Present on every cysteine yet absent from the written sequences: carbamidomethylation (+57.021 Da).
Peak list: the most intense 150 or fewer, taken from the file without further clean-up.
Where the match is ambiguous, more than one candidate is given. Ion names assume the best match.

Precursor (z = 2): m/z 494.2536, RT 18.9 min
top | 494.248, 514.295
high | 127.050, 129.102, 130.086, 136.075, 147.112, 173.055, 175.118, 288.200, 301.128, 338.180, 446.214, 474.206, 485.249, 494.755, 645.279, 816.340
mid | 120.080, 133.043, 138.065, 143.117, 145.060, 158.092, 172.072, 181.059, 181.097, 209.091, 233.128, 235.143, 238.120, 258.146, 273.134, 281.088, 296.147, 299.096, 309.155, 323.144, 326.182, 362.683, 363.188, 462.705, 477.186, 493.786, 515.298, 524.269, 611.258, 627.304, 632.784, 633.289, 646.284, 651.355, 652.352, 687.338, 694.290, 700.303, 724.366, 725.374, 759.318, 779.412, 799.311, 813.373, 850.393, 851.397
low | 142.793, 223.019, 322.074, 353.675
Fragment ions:
y1 +R	175.118
y2 +L	288.200
y4 +PE	514.295
y5 +H	651.355
y5(2+)	326.182
y7 +GA	779.412
b2 +(-17.03)-QP	209.091
b5 +GAH	474.206
b7 +PE	700.303
y1-NH3	158.092
a2	181.097
a3	238.120
a5	446.214
p-H2O(2+)	485.249
p(2+)	494.248
p(2+) 13C	494.755
y4 13C	515.298
Putative peptide: (-17.03)-QPGAHPELR
Confidence: confident
Not ruled out: -
Mods: cyclisation to pyroglutamate on the N-terminus; Chemical formula: C43H66N14O13; Monoisotopic mass: 986.4934 Da; Organism: Caenorhabditis elegans; Measured neutral mass: 986.493 Da; Residues whose order the peaks leave open: Q1-P2, G3-A4, P6-E7

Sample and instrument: The sample was sourced from Caenorhabditis elegans. Conditions of this sample: material: embryos; treatment: heat stress (26 °C); extract: GFP-Trap immunoprecipitation. The proteins had been digested by trypsin. Note that the data were acquired on Orbitrap Exploris 480 with HCD fragmentation.